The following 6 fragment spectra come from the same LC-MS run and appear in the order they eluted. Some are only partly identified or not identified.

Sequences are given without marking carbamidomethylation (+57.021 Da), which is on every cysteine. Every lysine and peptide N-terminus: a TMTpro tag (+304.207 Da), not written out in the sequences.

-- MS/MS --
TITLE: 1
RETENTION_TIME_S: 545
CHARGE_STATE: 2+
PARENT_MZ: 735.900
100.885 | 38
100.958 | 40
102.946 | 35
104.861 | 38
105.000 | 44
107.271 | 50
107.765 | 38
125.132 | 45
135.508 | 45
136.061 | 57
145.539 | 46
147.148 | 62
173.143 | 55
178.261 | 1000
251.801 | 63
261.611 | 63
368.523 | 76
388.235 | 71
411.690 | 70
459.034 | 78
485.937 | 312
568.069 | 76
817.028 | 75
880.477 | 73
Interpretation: unidentified
Observed mass: 1469.785 Da

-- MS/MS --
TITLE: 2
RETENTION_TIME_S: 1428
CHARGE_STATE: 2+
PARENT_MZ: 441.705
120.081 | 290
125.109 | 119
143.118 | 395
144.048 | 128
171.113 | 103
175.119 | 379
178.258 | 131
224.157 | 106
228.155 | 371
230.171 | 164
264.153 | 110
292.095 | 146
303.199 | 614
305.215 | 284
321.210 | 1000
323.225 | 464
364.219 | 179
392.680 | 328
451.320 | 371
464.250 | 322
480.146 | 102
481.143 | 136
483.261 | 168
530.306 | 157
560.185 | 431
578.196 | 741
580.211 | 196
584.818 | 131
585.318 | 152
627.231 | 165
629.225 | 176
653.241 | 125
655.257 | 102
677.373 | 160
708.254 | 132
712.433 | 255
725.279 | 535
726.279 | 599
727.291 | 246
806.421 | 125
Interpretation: unassigned
Observed mass: 881.395 Da

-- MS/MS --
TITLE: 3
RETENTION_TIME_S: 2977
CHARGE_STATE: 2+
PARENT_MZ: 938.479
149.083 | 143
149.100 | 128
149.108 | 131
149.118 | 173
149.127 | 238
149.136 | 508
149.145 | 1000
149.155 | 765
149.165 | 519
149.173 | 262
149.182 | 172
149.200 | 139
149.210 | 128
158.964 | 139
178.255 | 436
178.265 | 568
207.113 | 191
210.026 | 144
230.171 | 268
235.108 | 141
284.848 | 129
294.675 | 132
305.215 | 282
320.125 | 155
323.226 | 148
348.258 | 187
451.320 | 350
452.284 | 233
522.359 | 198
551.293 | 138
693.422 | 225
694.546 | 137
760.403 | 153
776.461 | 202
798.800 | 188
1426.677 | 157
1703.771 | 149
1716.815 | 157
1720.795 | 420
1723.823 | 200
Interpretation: not identified
Observed mass: 1874.943 Da

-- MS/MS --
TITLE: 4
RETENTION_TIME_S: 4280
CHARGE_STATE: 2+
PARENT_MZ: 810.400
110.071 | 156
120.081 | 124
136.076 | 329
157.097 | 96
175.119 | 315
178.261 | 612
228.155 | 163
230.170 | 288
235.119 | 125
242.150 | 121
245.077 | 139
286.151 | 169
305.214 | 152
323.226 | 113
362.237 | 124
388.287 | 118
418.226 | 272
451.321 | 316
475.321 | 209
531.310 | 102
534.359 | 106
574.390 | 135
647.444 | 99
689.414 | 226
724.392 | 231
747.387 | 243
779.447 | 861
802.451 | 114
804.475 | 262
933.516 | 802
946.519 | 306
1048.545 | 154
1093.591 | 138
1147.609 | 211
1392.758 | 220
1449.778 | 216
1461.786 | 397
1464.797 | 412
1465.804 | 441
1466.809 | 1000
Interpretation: not identified
Observed mass: 1618.785 Da

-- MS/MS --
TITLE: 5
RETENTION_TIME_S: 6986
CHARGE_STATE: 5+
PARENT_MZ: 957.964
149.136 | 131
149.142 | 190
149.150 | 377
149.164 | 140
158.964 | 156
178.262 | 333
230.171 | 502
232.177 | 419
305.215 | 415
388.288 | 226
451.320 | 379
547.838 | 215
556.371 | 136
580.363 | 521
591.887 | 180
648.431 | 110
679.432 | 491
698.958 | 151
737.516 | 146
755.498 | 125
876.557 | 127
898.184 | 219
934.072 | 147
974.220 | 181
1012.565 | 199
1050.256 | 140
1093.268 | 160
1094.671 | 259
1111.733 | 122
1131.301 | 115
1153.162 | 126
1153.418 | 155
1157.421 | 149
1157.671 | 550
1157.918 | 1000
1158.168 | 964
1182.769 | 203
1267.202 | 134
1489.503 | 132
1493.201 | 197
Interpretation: unknown
Observed mass: 4784.784 Da

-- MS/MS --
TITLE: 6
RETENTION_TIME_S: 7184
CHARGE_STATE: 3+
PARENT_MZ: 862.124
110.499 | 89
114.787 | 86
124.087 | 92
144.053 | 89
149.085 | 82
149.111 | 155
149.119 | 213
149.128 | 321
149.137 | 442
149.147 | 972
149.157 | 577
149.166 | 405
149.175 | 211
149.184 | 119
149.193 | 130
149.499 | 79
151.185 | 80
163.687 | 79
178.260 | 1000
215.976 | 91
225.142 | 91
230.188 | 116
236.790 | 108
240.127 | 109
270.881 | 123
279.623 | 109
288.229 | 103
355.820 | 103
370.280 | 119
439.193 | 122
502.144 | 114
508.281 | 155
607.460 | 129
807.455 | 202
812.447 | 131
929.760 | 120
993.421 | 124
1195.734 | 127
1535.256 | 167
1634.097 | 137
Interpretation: no confident match
Observed mass: 2583.350 Da

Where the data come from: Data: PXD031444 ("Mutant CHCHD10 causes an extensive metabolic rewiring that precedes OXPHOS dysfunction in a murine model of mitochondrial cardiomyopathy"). The biological source of the sample is Mus musculus. The sample: material: heart. Proteins were proteolysed with trypsin. Fragmentation was carried out by HCD, with Orbitrap Fusion Lumos as the instrument.